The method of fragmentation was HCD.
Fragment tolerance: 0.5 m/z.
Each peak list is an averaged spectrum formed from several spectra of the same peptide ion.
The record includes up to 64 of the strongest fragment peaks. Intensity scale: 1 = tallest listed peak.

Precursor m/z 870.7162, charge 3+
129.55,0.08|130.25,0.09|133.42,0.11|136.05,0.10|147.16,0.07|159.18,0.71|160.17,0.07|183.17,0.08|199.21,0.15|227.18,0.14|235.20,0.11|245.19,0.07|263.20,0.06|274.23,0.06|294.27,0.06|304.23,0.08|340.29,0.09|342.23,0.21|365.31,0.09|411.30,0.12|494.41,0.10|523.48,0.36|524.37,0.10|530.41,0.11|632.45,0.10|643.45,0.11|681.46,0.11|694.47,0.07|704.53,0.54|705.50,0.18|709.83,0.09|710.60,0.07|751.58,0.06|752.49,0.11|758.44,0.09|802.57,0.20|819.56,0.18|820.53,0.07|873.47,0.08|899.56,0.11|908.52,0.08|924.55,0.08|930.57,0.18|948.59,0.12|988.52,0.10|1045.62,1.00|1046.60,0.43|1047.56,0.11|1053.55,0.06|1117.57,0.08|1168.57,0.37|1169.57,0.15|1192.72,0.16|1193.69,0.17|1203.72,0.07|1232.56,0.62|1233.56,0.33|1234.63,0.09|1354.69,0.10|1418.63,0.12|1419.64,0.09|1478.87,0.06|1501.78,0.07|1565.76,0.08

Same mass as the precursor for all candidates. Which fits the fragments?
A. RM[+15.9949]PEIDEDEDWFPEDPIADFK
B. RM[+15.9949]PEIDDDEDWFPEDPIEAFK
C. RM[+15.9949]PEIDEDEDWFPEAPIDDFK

B; RM[+15.9949]PEIDDDEDWFPEDPIEAFK.

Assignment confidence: 99%
Interpreted peaks: 130.25 (y(1)-NH3); 147.16 (y(1)); 159.18 (immonium W); 183.17 (y(3)++); 294.27 (y(2)); 304.23 (b(2)); 365.31 (y(3)); 494.41 (y(4)); 523.48 (y(9)++); 530.41 (b(4)); 643.45 (b(5)); 704.53 (y(6)); 705.50 (y(6) isotope); 709.83 (b(11)++); 758.44 (b(6)); 802.57 (y(7)-NH3); 819.56 (y(7)); 820.53 (y(7) isotope); 873.47 (b(7)); 930.57 (y(8)-H2O); 948.59 (y(8)); 988.52 (b(8)); 1045.62 (y(9)); 1046.60 (y(9) isotope); 1117.57 (b(9)); 1192.72 (y(10)); 1232.56 (b(10) or b(20)++); 1418.63 (b(11)); 1419.64 (b(11) isotope); 1565.76 (b(12))